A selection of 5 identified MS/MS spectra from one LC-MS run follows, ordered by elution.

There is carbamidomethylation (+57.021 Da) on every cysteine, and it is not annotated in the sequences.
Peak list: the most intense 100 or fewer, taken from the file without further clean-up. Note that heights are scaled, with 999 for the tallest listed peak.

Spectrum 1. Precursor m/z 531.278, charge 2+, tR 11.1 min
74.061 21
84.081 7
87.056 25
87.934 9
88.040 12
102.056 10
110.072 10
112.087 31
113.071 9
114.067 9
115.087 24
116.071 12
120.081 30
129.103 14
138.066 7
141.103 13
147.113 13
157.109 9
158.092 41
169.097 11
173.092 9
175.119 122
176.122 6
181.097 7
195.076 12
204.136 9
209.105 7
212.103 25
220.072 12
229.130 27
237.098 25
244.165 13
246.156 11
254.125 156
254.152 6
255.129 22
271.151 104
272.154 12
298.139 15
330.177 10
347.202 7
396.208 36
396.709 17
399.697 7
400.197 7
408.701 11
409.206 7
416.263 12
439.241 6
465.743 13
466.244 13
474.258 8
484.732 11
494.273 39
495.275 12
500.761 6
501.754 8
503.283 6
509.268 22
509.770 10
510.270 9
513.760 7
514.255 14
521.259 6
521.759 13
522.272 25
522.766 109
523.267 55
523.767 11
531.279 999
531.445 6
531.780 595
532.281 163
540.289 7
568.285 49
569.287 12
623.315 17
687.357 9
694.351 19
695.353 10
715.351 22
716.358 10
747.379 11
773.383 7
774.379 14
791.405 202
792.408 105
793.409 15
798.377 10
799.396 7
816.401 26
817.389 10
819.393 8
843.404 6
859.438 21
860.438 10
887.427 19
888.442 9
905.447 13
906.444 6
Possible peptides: {"NRPAEFTAR": "near certain, 99%"}
Fragment annotation: imm(T) 74.061 | a1 87.056 | imm(E) 102.056 | imm(R-NH3) 112.087 | imm(F) 120.081 | PA-CO internal 141.103 | y1-H2O 157.109 | y1-NH3 158.092 | PA internal 169.097 | TA internal 173.092 | y1 175.119 | y1 13C 176.122 | y2-NH3 229.130 | y2 246.156 | b2-NH3 254.125 | b2-NH3 13C 255.129 | b2 271.151 | b2 13C 272.154 | PAE internal 298.139 | y3-NH3 330.177 | y3 347.202 | y7^2+ 396.208 | y7^2+ 13C 396.709 | b7-H2O^2+ 399.697 | b7^2+ 408.701 | b7^2+ 13C 409.206 | b4 439.241 | y8-NH3^2+ 465.743 | y8-NH3^2+ 13C 466.244 | y8^2+ 474.258 | y4 494.273 | y4 13C 495.275 | prec-H2O^2+ 522.272 | prec-NH3^2+ 522.766 | prec-NH3^2+ 13C 523.267 | prec-NH3^2+ 13C2 523.767 | prec^2+ 531.279 | prec^2+ 13C 531.780 | prec^2+ 13C2 532.281 | a5 540.289 | b5 568.285 | b5 13C 569.287 | y5 623.315 | a6 687.357 | y6 694.351 | y6 13C 695.353 | b6 715.351 | b6 13C 716.358 | y7-NH3 774.379 | y7 791.405 | y7 13C 792.408 | y7 13C2 793.409 | b7 816.401

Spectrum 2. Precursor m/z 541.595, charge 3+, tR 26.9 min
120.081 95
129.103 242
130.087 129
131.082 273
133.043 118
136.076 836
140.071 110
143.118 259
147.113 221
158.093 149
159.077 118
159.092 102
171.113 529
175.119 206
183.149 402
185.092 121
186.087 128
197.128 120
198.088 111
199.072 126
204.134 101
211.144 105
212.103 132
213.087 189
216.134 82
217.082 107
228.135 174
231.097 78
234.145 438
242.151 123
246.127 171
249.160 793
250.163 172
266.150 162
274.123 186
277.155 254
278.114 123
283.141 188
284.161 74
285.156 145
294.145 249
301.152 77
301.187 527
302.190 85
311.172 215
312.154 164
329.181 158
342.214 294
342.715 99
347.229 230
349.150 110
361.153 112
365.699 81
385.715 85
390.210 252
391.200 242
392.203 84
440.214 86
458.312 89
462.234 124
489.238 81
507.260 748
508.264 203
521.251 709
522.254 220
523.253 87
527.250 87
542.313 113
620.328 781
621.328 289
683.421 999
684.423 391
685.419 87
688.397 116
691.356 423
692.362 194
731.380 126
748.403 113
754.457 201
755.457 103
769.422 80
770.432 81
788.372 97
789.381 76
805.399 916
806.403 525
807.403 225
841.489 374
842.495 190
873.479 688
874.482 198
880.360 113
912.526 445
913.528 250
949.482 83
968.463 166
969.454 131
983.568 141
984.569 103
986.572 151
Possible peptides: {"ETVQSESNQICLSK": "very likely, 90%"}
Fragment annotation: y1-H2O 129.103 | y1-NH3 130.087 | imm(C(cam)) 133.043 | y1 147.113 | b2-H2O 213.087 | y2-H2O 216.134 | b2 231.097 | y2 234.145 | b3-H2O 312.154 | y3 347.229 | y6-H2O^2+ 365.699 | b4-H2O 440.214 | y4 507.260 | y4 13C 508.264 | b5-H2O 527.250 | y6-NH3 731.380 | y6 748.403 | y8 949.482
Likely interfering peptide: VAASAPQGILR, charge 2, m/z 541.82; its peaks: b2 171.113 | y1 175.119 | b3 242.151 | b4 329.181 | y4 458.312 | y6 683.421 | y7 754.457 | y8 841.489 | y9 912.526 | y10 983.568

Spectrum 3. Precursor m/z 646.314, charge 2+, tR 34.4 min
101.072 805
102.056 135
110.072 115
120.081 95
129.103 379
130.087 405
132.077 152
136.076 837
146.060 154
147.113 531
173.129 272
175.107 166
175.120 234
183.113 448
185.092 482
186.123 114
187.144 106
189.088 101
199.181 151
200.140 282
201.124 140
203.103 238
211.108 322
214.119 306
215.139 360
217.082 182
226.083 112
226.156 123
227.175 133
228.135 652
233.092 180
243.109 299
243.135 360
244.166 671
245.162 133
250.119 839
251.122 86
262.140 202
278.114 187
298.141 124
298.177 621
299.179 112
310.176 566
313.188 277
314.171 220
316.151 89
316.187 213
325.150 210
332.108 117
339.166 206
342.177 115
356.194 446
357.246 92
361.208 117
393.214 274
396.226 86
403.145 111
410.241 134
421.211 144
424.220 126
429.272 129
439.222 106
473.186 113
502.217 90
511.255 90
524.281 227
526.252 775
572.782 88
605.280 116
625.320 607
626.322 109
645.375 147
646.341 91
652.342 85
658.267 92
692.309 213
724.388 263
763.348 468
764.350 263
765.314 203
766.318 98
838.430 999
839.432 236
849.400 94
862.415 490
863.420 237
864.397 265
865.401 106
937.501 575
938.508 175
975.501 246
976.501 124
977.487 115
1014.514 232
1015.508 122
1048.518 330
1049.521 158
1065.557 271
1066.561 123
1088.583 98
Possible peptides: {"NYGQEDIDIPK": "very likely, 90%"}
Fragment annotation: imm(Q) 101.072 | imm(E) 102.056 | y1-H2O 129.103 | y1-NH3 130.087 | imm(Y) 136.076 | y1 147.113 | y2-H2O 226.156 | y2 244.166 | a2 250.119 | a2 13C 251.122 | b2 278.114 | y9 1014.514
Likely interfering peptide: TTLLVASEDVDK, charge 2, m/z 645.85; its peaks: b2 203.103 | y2 262.140 | b3 316.187 | y3 361.208 | b4 429.272 | y5 605.280 | y6 692.309 | y7 763.348 | y8 862.415 | y9 975.501 | y10 1088.583

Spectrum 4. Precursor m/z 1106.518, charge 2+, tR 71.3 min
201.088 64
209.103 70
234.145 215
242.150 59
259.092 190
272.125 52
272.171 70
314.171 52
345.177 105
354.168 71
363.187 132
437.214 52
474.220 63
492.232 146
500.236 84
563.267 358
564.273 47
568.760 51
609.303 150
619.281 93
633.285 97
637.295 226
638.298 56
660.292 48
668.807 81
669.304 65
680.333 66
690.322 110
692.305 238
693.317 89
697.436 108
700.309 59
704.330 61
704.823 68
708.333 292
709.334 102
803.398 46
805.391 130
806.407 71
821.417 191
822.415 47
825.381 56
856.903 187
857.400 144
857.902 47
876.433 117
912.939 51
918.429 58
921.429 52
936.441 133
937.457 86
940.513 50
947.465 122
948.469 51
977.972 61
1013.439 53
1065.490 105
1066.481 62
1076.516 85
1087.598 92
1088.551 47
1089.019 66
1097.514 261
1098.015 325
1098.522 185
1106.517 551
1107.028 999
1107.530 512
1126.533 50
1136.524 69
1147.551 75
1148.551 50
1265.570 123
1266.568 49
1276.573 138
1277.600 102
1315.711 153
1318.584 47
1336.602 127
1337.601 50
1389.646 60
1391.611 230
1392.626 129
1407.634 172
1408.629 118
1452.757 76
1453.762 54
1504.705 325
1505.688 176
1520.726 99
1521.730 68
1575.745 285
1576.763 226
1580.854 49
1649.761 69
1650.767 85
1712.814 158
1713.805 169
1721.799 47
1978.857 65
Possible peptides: {"EELQHALDEAEAALEAEESK": "near certain, 99%"}
Fragment annotation: EA internal 201.088 | HA internal 209.103 | y2 234.145 | LQ internal 242.150 | b2 259.092 | AEA internal 272.125 | ALE internal 314.171 | y3-H2O 345.177 | b3-H2O 354.168 | y3 363.187 | HALD internal 437.214 | y4-H2O 474.220 | y4 492.232 | b4 500.236 | y5 563.267 | y5 13C 564.273 | b10^2+ 568.760 | a5 609.303 | b5-H2O 619.281 | b11^2+ 633.285 | b5 637.295 | b5 13C 638.298 | b12-NH3^2+ 660.292 | b12^2+ 668.807 | b12^2+ 13C 669.304 | a6 680.333 | b6-H2O 690.322 | y6 692.305 | b13^2+ 704.330 | b6 708.333 | b6 13C 709.334 | b7-H2O 803.398 | y7 805.391 | b7 821.417 | b7 13C 822.415 | b15^2+ 825.381 | y16^2+ 856.903 | y16^2+ 13C 857.400 | y16^2+ 13C2 857.902 | y8 876.433 | b8-H2O 918.429 | b8 936.441 | y9 947.465 | y9 13C 948.469 | b9 1065.490 | y10 1076.516 | prec-H2O^2+ 1097.514 | prec-H2O^2+ 13C 1098.015 | prec-H2O^2+ 13C2 1098.522 | prec^2+ 1106.517 | prec^2+ 13C 1107.028 | prec^2+ 13C2 1107.530 | b10 1136.524 | y11 1147.551 | y11 13C 1148.551 | b11 1265.570 | b11 13C 1266.568 | y12 1276.573 | b12-H2O 1318.584 | b12 1336.602 | b12 13C 1337.601 | b13-H2O 1389.646 | y13 1391.611 | y13 13C 1392.626 | b13 1407.634 | b13 13C 1408.629 | y14 1504.705 | b14 1520.726 | b14 13C 1521.730 | y15 1575.745 | b15 1649.761 | b15 13C 1650.767 | y16 1712.814 | y16 13C 1713.805 | b18 1978.857

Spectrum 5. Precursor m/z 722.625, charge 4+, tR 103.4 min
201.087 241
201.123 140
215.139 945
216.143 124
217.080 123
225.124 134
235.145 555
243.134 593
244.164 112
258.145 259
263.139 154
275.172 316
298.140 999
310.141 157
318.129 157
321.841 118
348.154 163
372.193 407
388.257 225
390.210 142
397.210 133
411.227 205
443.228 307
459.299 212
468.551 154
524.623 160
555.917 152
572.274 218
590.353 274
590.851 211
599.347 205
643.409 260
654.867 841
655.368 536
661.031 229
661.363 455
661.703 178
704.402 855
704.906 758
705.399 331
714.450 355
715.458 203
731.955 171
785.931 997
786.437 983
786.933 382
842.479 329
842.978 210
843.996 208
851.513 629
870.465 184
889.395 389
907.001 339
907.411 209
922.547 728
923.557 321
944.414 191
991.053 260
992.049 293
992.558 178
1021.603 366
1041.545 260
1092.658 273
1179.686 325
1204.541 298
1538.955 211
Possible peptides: {"ELFAESETPAEIYVESAVAHALAALQK": "near certain, 99%"}
Fragment annotation: AE internal 201.087 | a2 215.139 | a2 13C 216.143 | ES internal 217.080 | b2-H2O 225.124 | YV-CO internal 235.145 | b2 243.134 | y2-NH3 258.145 | YV internal 263.139 | y2 275.172 | PAE internal 298.140 | SET internal 318.129 | FAE internal 348.154 | b3-H2O 372.193 | y3 388.257 | b3 390.210 | PAEI internal 411.227 | b4-H2O 443.228 | y4 459.299 | b5-H2O 572.274 | y12^2+ 590.353 | y12^2+ 13C 590.851 | y6 643.409 | y13^2+ 654.867 | y13^2+ 13C 655.368 | y19^3+ 661.031 | y19^3+ 13C 661.363 | y19^3+ 13C2 661.703 | y14^2+ 704.402 | y14^2+ 13C 704.906 | y7 714.450 | y7 13C 715.458 | y15^2+ 785.931 | y15^2+ 13C 786.437 | y15^2+ 13C2 786.933 | y16^2+ 842.479 | y16^2+ 13C 842.978 | y8 851.513 | b8-H2O 889.395 | y17^2+ 907.001 | b8 907.411 | y9 922.547 | y9 13C 923.557 | y19^2+ 991.053 | y10 1021.603 | y11 1092.658 | y12 1179.686 | b11 1204.541

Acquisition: The proteins had been digested by trypsin. Ions fragmented via HCD.